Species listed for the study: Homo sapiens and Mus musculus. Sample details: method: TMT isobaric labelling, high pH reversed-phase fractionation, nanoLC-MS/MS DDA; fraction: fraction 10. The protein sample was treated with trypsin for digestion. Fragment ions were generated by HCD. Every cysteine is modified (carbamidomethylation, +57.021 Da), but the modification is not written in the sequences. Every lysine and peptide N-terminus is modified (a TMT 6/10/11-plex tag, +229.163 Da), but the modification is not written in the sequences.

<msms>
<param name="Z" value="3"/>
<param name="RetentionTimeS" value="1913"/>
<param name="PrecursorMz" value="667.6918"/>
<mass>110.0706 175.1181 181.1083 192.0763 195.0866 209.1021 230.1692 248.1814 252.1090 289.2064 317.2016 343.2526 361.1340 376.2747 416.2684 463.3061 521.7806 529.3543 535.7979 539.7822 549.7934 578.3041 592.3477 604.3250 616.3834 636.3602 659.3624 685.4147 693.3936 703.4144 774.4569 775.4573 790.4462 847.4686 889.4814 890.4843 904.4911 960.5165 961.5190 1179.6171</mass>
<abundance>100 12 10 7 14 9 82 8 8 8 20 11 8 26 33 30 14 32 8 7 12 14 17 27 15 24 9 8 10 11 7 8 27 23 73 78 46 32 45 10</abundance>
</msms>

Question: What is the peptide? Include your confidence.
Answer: SVISSADAHGGPTESK 99%

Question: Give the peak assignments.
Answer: 110.0706 is immonium H; 181.1083 is internal-AH-CO; 195.0866 is internal-HG; 209.1021 is internal-AH; 230.1692 is whole tag; 252.1090 is internal-HGG; 289.2064 is a1; 317.2016 is b1; 361.1340 is internal-SSAD; 376.2747 is y1; 416.2684 is b2; 463.3061 is y2; 529.3543 is b3; 592.3477 is y3; 616.3834 is b4; 693.3936 is y4; 703.4144 is b5; 774.4569 is b6; 790.4462 is y5; 847.4686 is y6; 889.4814 is b7; 890.4843 is b7+i; 904.4911 is y7; 960.5165 is b8

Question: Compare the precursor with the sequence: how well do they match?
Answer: Since the calculated m/z is 667.6933, the error works out to -2.2 ppm.

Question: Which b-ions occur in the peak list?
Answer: b1, b2, b3, b4, b5, b6, b7 and b8.